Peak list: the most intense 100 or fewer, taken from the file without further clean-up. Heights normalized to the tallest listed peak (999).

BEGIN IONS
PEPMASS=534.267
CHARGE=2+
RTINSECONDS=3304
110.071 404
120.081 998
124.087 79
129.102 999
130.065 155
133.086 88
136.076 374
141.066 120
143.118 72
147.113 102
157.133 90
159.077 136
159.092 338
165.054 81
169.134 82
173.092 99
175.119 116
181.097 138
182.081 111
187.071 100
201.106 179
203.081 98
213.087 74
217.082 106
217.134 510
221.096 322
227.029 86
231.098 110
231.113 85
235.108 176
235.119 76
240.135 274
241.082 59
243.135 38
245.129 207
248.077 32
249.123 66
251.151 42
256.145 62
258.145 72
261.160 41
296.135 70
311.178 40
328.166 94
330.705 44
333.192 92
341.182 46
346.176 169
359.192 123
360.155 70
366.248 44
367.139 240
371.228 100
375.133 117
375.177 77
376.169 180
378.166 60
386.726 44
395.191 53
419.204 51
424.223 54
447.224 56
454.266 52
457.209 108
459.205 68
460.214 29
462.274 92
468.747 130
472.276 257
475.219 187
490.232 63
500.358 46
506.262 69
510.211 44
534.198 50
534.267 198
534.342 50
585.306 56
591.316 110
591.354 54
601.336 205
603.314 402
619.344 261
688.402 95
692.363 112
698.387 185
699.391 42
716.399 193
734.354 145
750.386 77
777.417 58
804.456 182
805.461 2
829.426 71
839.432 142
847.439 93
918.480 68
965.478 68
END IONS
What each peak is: 221.096 = y2+, 462.274 = y4+, 591.316 = y5+, 692.363 = y6+, 839.432 = y7+, 468.747 = y8++, 376.169 = b3+, 734.354 = b6+, 847.439 = b7+, 424.223 = b7++, 918.480 = y8-H2O+, 459.205 = b4-H2O+, 829.426 = b7-H2O+, 201.106 = a2+, 534.267 = prec++, 328.166 = int PFT-H2O, 341.182 = int TEK-H2O, 346.176 = int PFT, 359.192 = int TEK, 360.155 = int FTE-H2O, 371.228 = int EKI, 378.166 = int FTE, 472.276 = int TEKI, 475.219 = int PFTE, 506.262 = int FTEK, 603.314 = int PFTEK, 716.399 = int PFTEKI, 120.081 = F immonium
Sequences that fit: {"MPFTEKIMA": 0.99}
Elemental formula: C48H78N10O13S2
Calculated monoisotopic mass: 1066.5191 Da
Matched intensity: 36%
Source protein: X-ray repair cross-complementing protein 6 (XRCC6, P12956)
Protein's organism: Homo sapiens
Measured neutral mass: 1066.519 Da
Residues the ladder does not order: M8-A9

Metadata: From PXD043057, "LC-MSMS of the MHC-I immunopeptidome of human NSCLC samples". This sample is of Homo sapiens origin. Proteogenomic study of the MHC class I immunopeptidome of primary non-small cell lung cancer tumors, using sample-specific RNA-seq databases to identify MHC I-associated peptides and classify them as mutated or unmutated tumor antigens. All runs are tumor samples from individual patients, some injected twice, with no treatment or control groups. Experimental condition: material: lung tumor tissue; clinical group: non-small cell lung carcinoma; extract: MHC class I immunoprecipitation (W6/32), eluted peptides. Data were acquired on peptides that had not been treated with a protease. The measurements were made on orbitrap.